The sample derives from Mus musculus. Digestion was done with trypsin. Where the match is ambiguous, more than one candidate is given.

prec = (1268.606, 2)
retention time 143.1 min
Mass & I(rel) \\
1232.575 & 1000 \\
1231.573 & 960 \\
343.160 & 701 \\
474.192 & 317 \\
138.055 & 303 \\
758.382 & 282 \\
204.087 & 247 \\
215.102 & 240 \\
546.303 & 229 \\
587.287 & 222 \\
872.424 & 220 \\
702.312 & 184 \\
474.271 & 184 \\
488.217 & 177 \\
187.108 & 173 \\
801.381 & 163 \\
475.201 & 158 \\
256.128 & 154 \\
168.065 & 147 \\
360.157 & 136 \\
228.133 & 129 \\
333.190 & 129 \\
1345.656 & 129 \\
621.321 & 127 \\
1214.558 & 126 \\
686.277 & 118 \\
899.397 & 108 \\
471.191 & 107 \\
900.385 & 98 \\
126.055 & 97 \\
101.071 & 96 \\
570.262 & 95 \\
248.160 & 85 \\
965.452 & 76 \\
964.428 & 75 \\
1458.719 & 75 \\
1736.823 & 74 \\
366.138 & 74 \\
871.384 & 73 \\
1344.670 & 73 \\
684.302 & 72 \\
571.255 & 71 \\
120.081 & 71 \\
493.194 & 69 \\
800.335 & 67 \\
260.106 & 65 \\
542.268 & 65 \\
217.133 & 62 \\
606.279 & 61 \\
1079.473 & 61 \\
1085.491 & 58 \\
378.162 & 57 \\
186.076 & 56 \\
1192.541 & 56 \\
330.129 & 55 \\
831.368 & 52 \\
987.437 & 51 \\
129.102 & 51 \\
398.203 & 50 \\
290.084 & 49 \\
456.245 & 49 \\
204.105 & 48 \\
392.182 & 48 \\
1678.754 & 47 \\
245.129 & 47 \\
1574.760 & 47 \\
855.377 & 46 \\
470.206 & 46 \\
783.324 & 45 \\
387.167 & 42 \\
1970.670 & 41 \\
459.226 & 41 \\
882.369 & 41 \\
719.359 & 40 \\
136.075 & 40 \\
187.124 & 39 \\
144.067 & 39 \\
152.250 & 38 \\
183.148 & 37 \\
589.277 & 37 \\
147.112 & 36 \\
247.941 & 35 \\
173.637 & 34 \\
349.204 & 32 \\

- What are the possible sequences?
  DVQMLDVYDLIPFDNPDGGVWK
ID confidence: confident

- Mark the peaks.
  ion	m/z
y1	147.11
y2	333.19
y5	546.30
y7	758.38
y8	872.42
y9	987.44
y11	1231.57
y12	1344.67
b2	215.10
b3	343.16
b5	587.29
b6	702.31
b7	801.38
b8	964.43
b9	1079.47
b10	1192.54
y1-H2O	129.10
y11-NH3	1214.56
b5-NH3	570.26
b6-H2O	684.30
a2	187.11
internal VQ	228.13
internal ML	245.13
internal QM	260.11
internal MLD	360.16
internal YDL	392.18
internal MLDV	459.23
internal QMLD	488.22
internal DVYD	493.19
internal PFDNPD	686.28
Q immonium	101.07
F immonium	120.08
Y immonium	136.08
y11 M+1	1232.58

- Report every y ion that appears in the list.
  y1, y2, y5, y7, y8, y9, y11 and y12.

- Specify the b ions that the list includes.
  b2, b3, b5, b6, b7, b8, b9 and b10.